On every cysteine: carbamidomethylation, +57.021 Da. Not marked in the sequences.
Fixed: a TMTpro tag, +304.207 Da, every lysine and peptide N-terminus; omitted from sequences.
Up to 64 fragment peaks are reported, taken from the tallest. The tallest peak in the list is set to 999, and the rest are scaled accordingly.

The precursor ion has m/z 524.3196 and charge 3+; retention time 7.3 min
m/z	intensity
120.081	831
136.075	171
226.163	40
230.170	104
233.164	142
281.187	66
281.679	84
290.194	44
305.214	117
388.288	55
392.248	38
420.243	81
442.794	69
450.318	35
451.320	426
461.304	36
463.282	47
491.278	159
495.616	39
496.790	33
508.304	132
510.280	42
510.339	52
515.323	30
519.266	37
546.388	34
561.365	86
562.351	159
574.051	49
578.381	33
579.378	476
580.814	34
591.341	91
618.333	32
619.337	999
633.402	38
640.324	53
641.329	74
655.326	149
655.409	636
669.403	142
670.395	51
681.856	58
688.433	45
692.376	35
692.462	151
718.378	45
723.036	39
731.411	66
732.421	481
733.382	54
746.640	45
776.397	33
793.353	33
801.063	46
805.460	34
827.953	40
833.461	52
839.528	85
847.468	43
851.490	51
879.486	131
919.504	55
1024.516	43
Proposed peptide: DAQIFIQK - low; DAQLFIQK - very low
Leucine and isoleucine cannot be told apart here.
Assigned peaks (first sequence): 451.320 [y1], 226.163 [y1 2+], 579.378 [y2], 290.194 [y2 2+], 692.462 [y3], 839.528 [y4], 420.243 [b1], 491.278 [b2], 619.337 [b3], 732.421 [b4], 879.486 [b5], 561.365 [y2-H2O], 562.351 [y2-NH3], 281.679 [y2-NH3 2+], 392.248 [a1], 463.282 [a2], 591.341 [a3], 851.490 [a5], 120.081 [immonium F], 305.214 [cleaved tag]

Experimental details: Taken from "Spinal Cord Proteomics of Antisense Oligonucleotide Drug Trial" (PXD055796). Sample source (organism): Homo sapiens. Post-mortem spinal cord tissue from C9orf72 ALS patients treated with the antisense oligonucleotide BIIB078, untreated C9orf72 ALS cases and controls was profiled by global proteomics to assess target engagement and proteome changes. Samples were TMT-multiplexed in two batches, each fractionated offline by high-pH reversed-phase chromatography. The proteins had been digested by trypsin. Fragmentation: HCD; instrument: Orbitrap Astral.